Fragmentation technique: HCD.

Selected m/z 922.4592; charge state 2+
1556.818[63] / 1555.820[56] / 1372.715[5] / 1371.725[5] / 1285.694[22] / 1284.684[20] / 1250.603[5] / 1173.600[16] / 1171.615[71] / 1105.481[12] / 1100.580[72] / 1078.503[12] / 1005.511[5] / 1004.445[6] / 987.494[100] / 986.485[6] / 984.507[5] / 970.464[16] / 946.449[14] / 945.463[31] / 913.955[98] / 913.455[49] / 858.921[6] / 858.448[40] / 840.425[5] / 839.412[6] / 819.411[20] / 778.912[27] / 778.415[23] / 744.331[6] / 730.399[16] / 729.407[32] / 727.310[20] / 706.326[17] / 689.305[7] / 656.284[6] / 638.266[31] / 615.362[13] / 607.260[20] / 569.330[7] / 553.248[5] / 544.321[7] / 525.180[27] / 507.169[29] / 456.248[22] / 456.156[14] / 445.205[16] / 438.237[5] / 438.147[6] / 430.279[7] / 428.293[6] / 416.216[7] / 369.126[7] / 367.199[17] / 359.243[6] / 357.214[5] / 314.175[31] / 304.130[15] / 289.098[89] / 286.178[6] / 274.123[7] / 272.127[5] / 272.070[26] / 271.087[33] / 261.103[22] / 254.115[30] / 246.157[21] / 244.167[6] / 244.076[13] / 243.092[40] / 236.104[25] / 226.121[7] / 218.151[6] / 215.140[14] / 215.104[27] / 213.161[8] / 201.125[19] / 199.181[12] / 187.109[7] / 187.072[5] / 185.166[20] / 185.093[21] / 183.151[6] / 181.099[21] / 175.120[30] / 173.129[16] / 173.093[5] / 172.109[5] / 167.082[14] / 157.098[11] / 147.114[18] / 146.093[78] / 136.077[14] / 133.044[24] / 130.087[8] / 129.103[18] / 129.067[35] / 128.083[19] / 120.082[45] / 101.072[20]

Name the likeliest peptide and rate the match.
QC[Carbamidomethyl]PSSLAIQ[Deamidated]ENANALAR
Reliability: near certain, 99%
Competing matches: -

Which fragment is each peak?
y9 = 987.494 | prec-NH3(2+) = 913.955 | b2 = 289.098 | y10 = 1100.580 | y11 = 1171.615 | y15+i = 1556.818 | y15 = 1555.820 | prec-H2O(2+) = 913.455 | y8 = 858.448 | b2-H2O = 271.087 | y7 = 729.407 | internal AIQ[Deamidated] = 314.175 | y1 = 175.120 | internal PSS-H2O = 254.115 | y15(2+)+i = 778.912 | b2-NH3 = 272.070 | immonium C(cam) = 133.044 | y15(2+) = 778.415 | a2 = 261.103 | internal PSSLA = 456.248 | internal PS = 185.093 | y2 = 246.157 | b7-NH3 = 727.310 | a1 = 101.072 | internal SL = 201.125 | internal SL-CO = 173.129 | y9-NH3 = 970.464 | b4-NH3 = 456.156 | internal PS-H2O = 167.082 | y6 = 615.362 | internal PS-CO = 157.098 | b3-NH3 = 369.126 | y5 = 544.321 | internal PSSLAI = 569.330 | y4 = 430.279 | y3 = 359.243 | b8-H2O = 839.412 | b7 = 744.331 | internal PSS = 272.127 | y13 = 1371.725